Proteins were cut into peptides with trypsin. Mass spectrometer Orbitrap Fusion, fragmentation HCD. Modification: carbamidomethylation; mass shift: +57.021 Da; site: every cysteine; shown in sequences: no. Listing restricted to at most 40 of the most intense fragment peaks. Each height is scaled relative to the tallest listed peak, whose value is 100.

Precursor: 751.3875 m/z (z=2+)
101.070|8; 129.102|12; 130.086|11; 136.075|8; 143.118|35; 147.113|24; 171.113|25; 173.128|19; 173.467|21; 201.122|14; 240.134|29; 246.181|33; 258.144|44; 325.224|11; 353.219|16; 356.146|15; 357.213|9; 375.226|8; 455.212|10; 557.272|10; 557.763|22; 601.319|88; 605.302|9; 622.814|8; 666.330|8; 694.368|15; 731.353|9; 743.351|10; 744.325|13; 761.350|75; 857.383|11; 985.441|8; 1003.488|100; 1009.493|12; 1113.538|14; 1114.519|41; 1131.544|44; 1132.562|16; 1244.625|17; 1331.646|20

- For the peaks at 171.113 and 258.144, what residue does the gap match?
  The separation is 87.031, consistent with serine (S) at residue mass 87.032.

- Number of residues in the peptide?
  Peptide length = 12 residues.

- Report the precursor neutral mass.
  The m/z less the proton mass (1.00728), all multiplied by 2, is 1500.760 Da.

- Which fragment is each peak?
  147.113 y1 +K
246.181 y2 +V
375.226 y3 +E
601.319 y5 +PE
761.350 y6 +C
1003.488 y7 +K[GG]
1131.544 y8 +Q
1244.625 y9 +L
622.814 y9^2+
1331.646 y10 +S
666.330 y10^2+
171.113 b2 +GL
258.144 b3 +S
129.102 y1-H2O
130.086 y1-NH3
357.213 y3-H2O
744.325 y6-NH3
1113.538 y8-H2O
1114.519 y8-NH3
557.272 y8-H2O^2+
557.763 y8-NH3^2+
240.134 b3-H2O
353.219 b4-H2O
143.118 a2
173.128 LS-CO internal
201.122 LS internal
356.146 PEE internal
455.212 PEEV internal
101.070 Q immonium

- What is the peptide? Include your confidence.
  GLSLQK[GG]CPEEVK
Confidence in the match: 99%
Other possibilities: none in contention

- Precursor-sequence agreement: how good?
  A theoretical m/z of 751.3876 puts the error at -0.1 ppm.